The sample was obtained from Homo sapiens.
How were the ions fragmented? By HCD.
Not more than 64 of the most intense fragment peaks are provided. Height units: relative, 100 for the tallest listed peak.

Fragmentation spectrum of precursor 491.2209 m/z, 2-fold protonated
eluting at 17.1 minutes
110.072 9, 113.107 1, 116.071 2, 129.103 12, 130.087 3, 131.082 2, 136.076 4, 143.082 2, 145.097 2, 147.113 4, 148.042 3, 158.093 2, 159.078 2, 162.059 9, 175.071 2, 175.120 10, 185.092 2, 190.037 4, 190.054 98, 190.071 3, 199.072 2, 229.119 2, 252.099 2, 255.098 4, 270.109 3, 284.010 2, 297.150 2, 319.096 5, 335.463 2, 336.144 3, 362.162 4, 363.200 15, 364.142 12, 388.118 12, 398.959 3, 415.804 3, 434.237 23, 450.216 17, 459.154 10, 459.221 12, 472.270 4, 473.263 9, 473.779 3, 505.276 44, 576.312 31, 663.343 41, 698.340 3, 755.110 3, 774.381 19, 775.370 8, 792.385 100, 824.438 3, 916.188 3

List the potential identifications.
[Acetyl]-M[Oxidation]ESAAASTR (high)

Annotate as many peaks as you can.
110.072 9 ?, 113.107 1 ?, 116.071 2 ?, 129.103 12 ?, 130.087 3 ?, 131.082 2 SA-28 internal, 136.076 4 ?, 143.082 2 AA internal, 145.097 2 ?, 147.113 4 ?, 148.042 3 ?, 158.093 2 y1-17, 159.078 2 SA internal, 162.059 9 a1, 175.071 2 ?, 175.120 10 y1, 185.092 2 ?, 190.037 4 ?, 190.054 98 b1, 190.071 3 ?, 199.072 2 ?, 229.119 2 ?, 252.099 2 ?, 255.098 4 b2-64, 270.109 3 ?, 284.010 2 ?, 297.150 2 ?, 319.096 5 b2, 335.463 2 ?, 336.144 3 ?, 362.162 4 ?, 363.200 15 y3, 364.142 12 ?, 388.118 12 b3-18, 398.959 3 ?, 415.804 3 ?, 434.237 23 y4, 450.216 17 ?, 459.154 10 b4-18, 459.221 12 p-64^2, 472.270 4 ?, 473.263 9 ?, 473.779 3 ?, 505.276 44 y5, 576.312 31 y6, 663.343 41 y7, 698.340 3 ?, 755.110 3 ?, 774.381 19 y8-18, 775.370 8 ?, 792.385 100 y8, 824.438 3 ?, 916.188 3 ?

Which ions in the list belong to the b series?
b1 and b2.

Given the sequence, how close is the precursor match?
By calculation the m/z is 491.2189, which means an error of +4.0 ppm.